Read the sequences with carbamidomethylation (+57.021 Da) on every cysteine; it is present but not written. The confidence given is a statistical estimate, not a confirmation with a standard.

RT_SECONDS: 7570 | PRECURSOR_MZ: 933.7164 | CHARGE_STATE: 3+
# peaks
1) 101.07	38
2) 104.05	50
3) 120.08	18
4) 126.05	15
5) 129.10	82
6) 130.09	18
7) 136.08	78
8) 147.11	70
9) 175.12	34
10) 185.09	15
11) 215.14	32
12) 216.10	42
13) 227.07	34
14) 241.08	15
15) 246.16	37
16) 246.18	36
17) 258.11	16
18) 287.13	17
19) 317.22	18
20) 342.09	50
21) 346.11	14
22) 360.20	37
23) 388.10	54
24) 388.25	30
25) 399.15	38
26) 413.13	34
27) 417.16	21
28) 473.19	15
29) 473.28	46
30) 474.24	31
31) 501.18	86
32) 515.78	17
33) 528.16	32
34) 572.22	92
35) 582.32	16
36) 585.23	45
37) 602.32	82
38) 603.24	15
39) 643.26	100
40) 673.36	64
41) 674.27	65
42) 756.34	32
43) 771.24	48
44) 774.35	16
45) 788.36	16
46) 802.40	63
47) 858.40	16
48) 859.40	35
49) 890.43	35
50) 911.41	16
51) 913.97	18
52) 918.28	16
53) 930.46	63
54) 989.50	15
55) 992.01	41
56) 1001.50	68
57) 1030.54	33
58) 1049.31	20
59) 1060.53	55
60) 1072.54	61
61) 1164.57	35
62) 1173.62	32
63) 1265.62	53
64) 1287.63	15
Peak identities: 101.07 is imm Q | 104.05 is imm M | 175.12 is y1 | 227.07 is b2-H2O | 246.16 is y2 | 287.13 is int(ASQ) | 342.09 is b3-H2O | 360.20 is y3 | 413.13 is b4-H2O | 473.28 is y4 | 528.16 is b5-H2O | 602.32 is y5 | 673.36 is y6 | 771.24 is b7-H2O | 802.40 is y7 | 930.46 is y8 | 1001.50 is y9 | 1072.54 is y10 | 1287.63 is y12
Interpretation: Q[Deamidated]DDADQDMMMAGMASQAAQEAEINAR (confidence 85%)
Modifications: deamidation on Q1
Calculated mass: 2798.1252 Da
Bonds covered: 11 of 25
From protein: Laminin subunit gamma-1 (LAMC1, P11047)
Location: 1479-1504
Organism: Homo sapiens
Residues the ladder does not order: Q1-A14, S15-Q16

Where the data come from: The sample material stems from Homo sapiens. The digestion used trypsin. Fragmentation was done with HCD.